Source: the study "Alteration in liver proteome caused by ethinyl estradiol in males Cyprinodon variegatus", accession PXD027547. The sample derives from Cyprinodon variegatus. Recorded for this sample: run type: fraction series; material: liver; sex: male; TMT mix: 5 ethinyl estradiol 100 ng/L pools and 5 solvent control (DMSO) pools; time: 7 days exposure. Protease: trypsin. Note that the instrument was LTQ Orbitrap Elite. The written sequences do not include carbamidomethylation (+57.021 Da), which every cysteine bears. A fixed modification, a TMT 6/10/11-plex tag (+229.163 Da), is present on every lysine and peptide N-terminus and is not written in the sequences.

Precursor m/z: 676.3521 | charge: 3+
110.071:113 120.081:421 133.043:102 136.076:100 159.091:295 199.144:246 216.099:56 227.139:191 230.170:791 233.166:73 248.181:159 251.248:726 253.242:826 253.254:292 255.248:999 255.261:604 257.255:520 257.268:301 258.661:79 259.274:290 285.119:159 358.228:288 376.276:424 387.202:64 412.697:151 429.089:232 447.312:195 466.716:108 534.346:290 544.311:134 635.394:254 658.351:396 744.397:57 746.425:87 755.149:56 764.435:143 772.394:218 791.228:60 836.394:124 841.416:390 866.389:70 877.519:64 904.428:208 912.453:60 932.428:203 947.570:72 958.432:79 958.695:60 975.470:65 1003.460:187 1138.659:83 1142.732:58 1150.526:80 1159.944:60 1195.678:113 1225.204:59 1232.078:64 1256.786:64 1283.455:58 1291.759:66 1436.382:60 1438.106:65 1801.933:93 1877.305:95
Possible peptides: {"QWNNCAFLETSAK": "high, 99%"}
Theoretical neutral mass: 2026.0348 Da | Precursor error: -0.2 ppm | Backbone bonds with an ion: 12 of 12 | Order not shown by the fragments: none
Peak annotations:
230.170  intact tag
376.276  y1
120.081  imm. F
658.351  b3
159.091  imm. W
534.346  y3
358.228  b1
635.394  y4
772.394  b4
904.428  a5
932.428  b5
447.312  y2
1003.460  b6
764.435  y5
544.311  b2
133.043  imm. C(cam)
746.425  y5-H2O
1150.526  b7
975.470  a6
877.519  y6
744.397  a4